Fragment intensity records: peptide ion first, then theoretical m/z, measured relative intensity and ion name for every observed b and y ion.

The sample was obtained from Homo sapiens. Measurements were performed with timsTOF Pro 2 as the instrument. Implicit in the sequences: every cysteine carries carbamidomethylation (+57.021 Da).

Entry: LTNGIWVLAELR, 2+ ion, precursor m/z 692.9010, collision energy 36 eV
215.1390 257 b_2
329.1819 780 b_3
386.2034 999 b_4
417.2456 95 y_3
488.2827 638 y_4
499.2875 676 b_5
601.3668 552 y_5
685.3668 714 b_6
700.4352 780 y_6
784.4352 466 b_7
886.5145 942 y_7
999.5986 86 y_8
1056.6200 704 y_9
1170.6630 181 y_10

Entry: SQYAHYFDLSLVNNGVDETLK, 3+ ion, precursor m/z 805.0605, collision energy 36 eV
361.2445 583 y_3
379.1612 424 b_3
438.2271 858 y_8²⁺
490.2871 575 y_4
495.2485 752 y_9²⁺
506.7116 752 b_8²⁺
544.7828 973 y_10²⁺
563.2537 999 b_9²⁺
587.2573 389 b_5
605.3141 504 y_5
606.7697 742 b_10²⁺
663.3117 521 b_11²⁺
701.3828 548 y_13²⁺
704.3825 106 y_6
750.3206 380 b_6
761.4039 619 y_7
769.8674 513 b_13²⁺
826.8888 592 b_14²⁺
875.4469 663 y_8
897.3890 601 b_7
989.4898 690 y_9
1012.4159 292 b_8
1018.0102 495 y_18²⁺
1088.5582 416 y_10
1099.5419 716 y_19²⁺
1125.5000 292 b_9
1201.6423 866 y_11
1212.5320 345 b_10
1288.6743 362 y_12
1325.6161 80 b_11
1401.7584 433 y_13
1424.6844 168 b_12

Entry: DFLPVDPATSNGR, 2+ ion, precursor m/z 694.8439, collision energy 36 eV
376.1867 681 b_3
433.2154 620 y_4
534.2631 560 y_5
605.3002 999 y_6
687.3348 295 b_6
702.3529 613 y_7
817.3799 605 y_8
916.4483 409 y_9
1013.5010 333 y_10

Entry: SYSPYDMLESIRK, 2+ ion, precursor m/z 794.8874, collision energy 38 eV
251.1026 999 b_2
303.2139 822 y_2
338.1347 666 b_3
435.1874 416 b_4
503.3300 853 y_4
598.2507 801 b_5
632.3726 822 y_5
713.2777 864 b_6
745.4567 749 y_6
876.4971 479 y_7
957.4022 572 b_8
991.5241 489 y_8
1154.5874 708 y_9
1251.6401 603 y_10
1338.6722 635 y_11

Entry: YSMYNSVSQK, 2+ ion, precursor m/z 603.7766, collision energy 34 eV
251.1026 999 b_2
362.2034 486 y_3
382.1431 100 b_3
548.3038 301 y_5
659.2494 122 b_5
662.3468 370 y_6
825.4101 391 y_7
932.3818 137 b_8
956.4506 555 y_8
1043.4827 396 y_9

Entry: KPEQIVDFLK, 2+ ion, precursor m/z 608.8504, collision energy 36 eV
260.1969 999 y_2
355.1976 598 b_3
407.2653 950 y_3
483.2562 336 b_4
522.2922 450 y_4
596.3402 491 b_5
621.3607 778 y_5
695.4086 319 b_6
734.4447 475 y_6
810.4356 328 b_7
862.5033 770 y_7
957.5040 770 b_8
991.5459 287 y_8
1070.5880 631 b_9
1088.5986 549 y_9

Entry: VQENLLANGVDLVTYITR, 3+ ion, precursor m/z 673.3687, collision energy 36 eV
276.1666 271 y_2
357.1768 393 b_3
389.2507 244 y_3
471.2198 278 b_4
552.3140 220 y_4
568.8192 349 y_10²⁺
584.3038 210 b_5
653.3617 999 y_5
697.3879 169 b_6
752.4301 210 y_6
768.4250 166 b_7
865.5142 152 y_7
882.4680 173 b_8
939.4894 159 b_9
980.5411 322 y_8
1038.5579 305 b_10
1079.6095 230 y_9
1136.6310 112 y_10
1153.5848 173 b_11
1250.6740 315 y_11
1321.7111 68 y_12

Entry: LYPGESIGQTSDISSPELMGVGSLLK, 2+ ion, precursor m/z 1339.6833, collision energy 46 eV
517.3344 999 y_5
760.3876 979 b_7
945.4677 470 b_9
1133.5474 470 b_11
1317.7083 411 y_13
1632.8513 803 y_16